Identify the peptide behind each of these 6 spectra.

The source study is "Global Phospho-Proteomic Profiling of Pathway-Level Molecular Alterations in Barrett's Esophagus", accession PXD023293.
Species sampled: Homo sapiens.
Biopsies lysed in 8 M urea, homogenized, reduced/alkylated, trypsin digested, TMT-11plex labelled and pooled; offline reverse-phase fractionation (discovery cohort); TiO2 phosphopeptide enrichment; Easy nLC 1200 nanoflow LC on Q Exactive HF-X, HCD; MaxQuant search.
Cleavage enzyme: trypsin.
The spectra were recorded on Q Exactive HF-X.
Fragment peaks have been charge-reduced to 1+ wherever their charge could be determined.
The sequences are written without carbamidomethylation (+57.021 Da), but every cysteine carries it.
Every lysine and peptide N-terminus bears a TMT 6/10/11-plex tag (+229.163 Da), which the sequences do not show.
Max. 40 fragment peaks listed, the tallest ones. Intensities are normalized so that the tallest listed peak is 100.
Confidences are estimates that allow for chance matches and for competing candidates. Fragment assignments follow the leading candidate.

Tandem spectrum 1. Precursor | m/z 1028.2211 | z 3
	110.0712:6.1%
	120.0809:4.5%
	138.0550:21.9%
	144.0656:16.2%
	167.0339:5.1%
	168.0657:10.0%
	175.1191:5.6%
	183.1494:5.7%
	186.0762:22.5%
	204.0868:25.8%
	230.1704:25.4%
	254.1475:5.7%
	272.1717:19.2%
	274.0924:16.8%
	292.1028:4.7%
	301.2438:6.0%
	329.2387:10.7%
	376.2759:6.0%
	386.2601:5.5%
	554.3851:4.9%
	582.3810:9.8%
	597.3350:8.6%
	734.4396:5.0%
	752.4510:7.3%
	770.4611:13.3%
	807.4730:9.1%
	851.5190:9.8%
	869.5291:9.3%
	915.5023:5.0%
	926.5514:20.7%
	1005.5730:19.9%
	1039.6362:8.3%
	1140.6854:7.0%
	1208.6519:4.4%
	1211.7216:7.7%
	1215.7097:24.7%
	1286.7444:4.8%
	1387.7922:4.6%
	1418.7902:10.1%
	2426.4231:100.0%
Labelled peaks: 175.1191 -> y(1)+ +R, 272.1717 -> y(2)+ +P, 597.3350 -> y(5)+ +PVE, 807.4730 -> y(7)+ +PL, 1005.5730 -> y(9)+ +PT, 1215.7097 -> y(11)+ +PL, 1286.7444 -> y(12)+ +A, 1387.7922 -> y(13)+ +T, 329.2387 -> b(1)+ +V, 386.2601 -> b(2)+ +G, 582.3810 -> b(4)+ +PV, 770.4611 -> b(6)+ +ST, 869.5291 -> b(7)+ +V, 926.5514 -> b(8)+ +G, 1039.6362 -> b(9)+ +I, 1140.6854 -> b(10)+ +T, 1211.7216 -> b(11)+ +A, 752.4510 -> b(6)-H2O+, 851.5190 -> b(7)-H2O+, 301.2438 -> a(1)+, 554.3851 -> a(4)+, 138.0550 -> HexNAc fragment, 144.0656 -> HexNAc fragment, 168.0657 -> HexNAc-2H2O, 186.0762 -> HexNAc-H2O, 204.0868 -> HexNAc, 274.0924 -> NeuAc-H2O, 292.1028 -> NeuAc, 2426.4231 -> Y0+, 254.1475 -> internal GPV, 230.1704 -> cleaved tag
Possible sequences: {"VGPVSTVGITAPLPTPLPVEPR and O-linked sugar of composition HexNAc1Hex1NeuAc1 (+656.228 Da), position not fixed by the fragments": "90%"}

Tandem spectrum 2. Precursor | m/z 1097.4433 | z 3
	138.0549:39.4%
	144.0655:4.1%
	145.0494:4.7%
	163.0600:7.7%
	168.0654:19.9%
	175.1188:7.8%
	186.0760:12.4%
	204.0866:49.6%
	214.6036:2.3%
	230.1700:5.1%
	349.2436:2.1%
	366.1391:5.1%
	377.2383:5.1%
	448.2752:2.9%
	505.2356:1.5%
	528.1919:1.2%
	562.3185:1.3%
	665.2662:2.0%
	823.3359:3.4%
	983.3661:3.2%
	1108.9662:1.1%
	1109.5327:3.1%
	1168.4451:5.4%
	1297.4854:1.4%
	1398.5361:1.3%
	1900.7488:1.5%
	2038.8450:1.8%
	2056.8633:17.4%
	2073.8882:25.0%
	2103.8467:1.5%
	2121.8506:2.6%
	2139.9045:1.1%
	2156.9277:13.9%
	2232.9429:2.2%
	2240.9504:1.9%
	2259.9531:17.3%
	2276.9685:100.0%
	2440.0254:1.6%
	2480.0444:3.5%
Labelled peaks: 175.1188 -> y(1)+ +R, 505.2356 -> y(4)+ +TND, 665.2662 -> y(5)+ +C, 823.3359 -> y(7)+ +GT, 983.3661 -> y(8)+ +C, 1168.4451 -> y(10)+ +GQ, 1297.4854 -> y(11)+ +E, 1398.5361 -> y(12)+ +T, 377.2383 -> b(1)+ +F, 448.2752 -> b(2)+ +A, 562.3185 -> b(3)+ +N, 349.2436 -> a(1)+, 138.0549 -> HexNAc fragment, 144.0655 -> HexNAc fragment, 168.0654 -> HexNAc-2H2O, 186.0760 -> HexNAc-H2O, 204.0866 -> HexNAc, 366.1391 -> HexHexNAc, 528.1919 -> Hex2HexNAc, 2073.8882 -> Y0+, 2276.9685 -> Y1+, 2480.0444 -> Y2+, 230.1700 -> cleaved tag
Possible sequences: {"FAN(HexNAc2Hex5)NTEGQCGTCTNDR": "90%"}

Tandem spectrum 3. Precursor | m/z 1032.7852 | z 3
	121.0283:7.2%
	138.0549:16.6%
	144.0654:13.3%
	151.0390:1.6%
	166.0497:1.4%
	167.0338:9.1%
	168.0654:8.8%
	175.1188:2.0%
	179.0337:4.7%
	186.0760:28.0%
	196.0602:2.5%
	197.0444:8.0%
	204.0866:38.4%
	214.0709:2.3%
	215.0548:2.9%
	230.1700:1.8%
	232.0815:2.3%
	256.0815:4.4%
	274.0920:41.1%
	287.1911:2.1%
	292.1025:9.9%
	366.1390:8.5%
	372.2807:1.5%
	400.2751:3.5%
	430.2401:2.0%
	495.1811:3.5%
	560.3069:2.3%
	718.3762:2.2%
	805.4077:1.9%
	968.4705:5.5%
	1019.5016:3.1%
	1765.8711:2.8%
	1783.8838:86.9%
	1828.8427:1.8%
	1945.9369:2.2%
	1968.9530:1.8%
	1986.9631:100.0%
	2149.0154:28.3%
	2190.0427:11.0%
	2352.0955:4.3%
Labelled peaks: 175.1188 -> y(1)+ +R, 430.2401 -> y(4)+ +PGT, 287.1911 -> b(1)+ +G, 400.2751 -> b(2)+ +I, 560.3069 -> b(3)+ +C, 718.3762 -> b(5)+ +GT, 805.4077 -> b(6)+ +S, 968.4705 -> b(7)+ +Y, 372.2807 -> a(2)+, 138.0549 -> HexNAc fragment, 144.0654 -> HexNAc fragment, 168.0654 -> HexNAc-2H2O, 186.0760 -> HexNAc-H2O, 204.0866 -> HexNAc, 274.0920 -> NeuAc-H2O, 292.1025 -> NeuAc, 366.1390 -> HexHexNAc, 1783.8838 -> Y0+, 1986.9631 -> Y1+, 230.1700 -> cleaved tag
Possible sequences: {"GICGTSYPTTSPGTR and O-linked sugar of composition HexNAc2Hex2NeuAc2 (+1312.455 Da), position not fixed by the fragments": "90%"}

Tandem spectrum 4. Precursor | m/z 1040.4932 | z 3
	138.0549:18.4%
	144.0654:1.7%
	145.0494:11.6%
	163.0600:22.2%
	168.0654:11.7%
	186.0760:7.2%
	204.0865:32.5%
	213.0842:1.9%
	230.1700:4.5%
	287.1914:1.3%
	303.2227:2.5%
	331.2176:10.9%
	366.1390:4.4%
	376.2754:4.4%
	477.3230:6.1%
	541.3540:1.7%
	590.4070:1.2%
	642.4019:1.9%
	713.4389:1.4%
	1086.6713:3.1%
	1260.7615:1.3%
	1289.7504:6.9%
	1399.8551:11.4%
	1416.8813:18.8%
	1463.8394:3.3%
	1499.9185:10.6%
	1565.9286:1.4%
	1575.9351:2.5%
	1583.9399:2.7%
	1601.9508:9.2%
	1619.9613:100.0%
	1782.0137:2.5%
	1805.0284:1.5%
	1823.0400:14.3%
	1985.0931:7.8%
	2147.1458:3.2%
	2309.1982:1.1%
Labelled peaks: 376.2754 -> y(1)+ +K, 477.3230 -> y(2)+ +T, 590.4070 -> y(3)+ +I, 1086.6713 -> y(8)+, 331.2176 -> b(1)+ +T, 541.3540 -> b(3)+ +PL, 642.4019 -> b(4)+ +T, 713.4389 -> b(5)+ +A, 287.1914 -> y(3)-NH3++, 303.2227 -> a(1)+, 138.0549 -> HexNAc fragment, 144.0654 -> HexNAc fragment, 168.0654 -> HexNAc-2H2O, 186.0760 -> HexNAc-H2O, 204.0865 -> HexNAc, 366.1390 -> HexHexNAc, 1416.8813 -> Y0+, 1619.9613 -> Y1+, 1823.0400 -> Y2+, 1985.0931 -> Y3+, 2147.1458 -> Y4+, 2309.1982 -> Y5+, 230.1700 -> cleaved tag
Possible sequences: {"TPLTAN(HexNAc2Hex8)ITK": "90%"}

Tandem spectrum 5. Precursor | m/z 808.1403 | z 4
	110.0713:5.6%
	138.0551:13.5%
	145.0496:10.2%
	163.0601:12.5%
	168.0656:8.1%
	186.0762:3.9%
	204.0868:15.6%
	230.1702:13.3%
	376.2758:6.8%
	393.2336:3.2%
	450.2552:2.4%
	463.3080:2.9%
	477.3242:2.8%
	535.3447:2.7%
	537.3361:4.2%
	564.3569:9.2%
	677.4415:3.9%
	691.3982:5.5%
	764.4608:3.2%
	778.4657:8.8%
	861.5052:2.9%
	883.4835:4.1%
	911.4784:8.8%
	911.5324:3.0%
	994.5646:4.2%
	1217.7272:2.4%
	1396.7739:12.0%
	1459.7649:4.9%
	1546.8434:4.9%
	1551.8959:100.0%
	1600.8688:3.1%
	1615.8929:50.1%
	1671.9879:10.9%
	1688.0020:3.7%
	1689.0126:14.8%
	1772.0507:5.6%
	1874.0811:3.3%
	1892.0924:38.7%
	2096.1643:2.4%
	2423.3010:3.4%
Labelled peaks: 376.2758 -> y(1)+ +K, 477.3242 -> y(2)+ +T, 564.3569 -> y(3)+ +S, 677.4415 -> y(4)+ +I, 537.3361 -> b(3)+ +LGH, 764.4608 -> b(5)+ +IN, 911.5324 -> b(6)+ +F, 994.5646 -> b(7)-H2O+, 138.0551 -> HexNAc fragment, 168.0656 -> HexNAc-2H2O, 186.0762 -> HexNAc-H2O, 204.0868 -> HexNAc, 1689.0126 -> Y0+, 1892.0924 -> Y1+, 110.0713 -> imm. H, 230.1702 -> cleaved tag
Possible sequences: {"LGHIN(HexNAc2Hex7)FTISTK": "90%"}

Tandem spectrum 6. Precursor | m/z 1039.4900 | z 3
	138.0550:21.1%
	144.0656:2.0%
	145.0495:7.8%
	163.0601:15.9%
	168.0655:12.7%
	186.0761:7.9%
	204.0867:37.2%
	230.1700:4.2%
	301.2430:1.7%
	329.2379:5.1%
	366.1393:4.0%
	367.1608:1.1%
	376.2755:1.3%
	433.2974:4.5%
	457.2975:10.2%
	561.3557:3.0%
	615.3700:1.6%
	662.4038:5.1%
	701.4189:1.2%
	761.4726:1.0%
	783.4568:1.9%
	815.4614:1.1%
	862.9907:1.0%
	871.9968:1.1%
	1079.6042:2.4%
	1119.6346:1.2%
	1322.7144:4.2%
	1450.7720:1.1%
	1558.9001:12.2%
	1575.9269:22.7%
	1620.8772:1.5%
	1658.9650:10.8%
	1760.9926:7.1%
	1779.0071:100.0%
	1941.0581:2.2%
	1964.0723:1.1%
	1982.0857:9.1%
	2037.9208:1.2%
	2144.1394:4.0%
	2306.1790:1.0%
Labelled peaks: 376.2755 -> y(1)+ +K, 433.2974 -> y(2)+ +G, 561.3557 -> y(3)+ +Q, 662.4038 -> y(4)+ +T, 761.4726 -> y(5)+ +V, 1119.6346 -> y(8)+ +PFN, 329.2379 -> b(1)+ +V, 457.2975 -> b(2)+ +Q, 701.4189 -> b(4)+ +PF, 815.4614 -> b(5)+ +N, 301.2430 -> a(1)+, 138.0550 -> HexNAc fragment, 144.0656 -> HexNAc fragment, 168.0655 -> HexNAc-2H2O, 186.0761 -> HexNAc-H2O, 204.0867 -> HexNAc, 366.1393 -> HexHexNAc, 1575.9269 -> Y0+, 1779.0071 -> Y1+, 1982.0857 -> Y2+, 2144.1394 -> Y3+, 2306.1790 -> Y4+, 230.1700 -> cleaved tag
Possible sequences: {"VQPFN(HexNAc2Hex7)VTQGK": "90%"}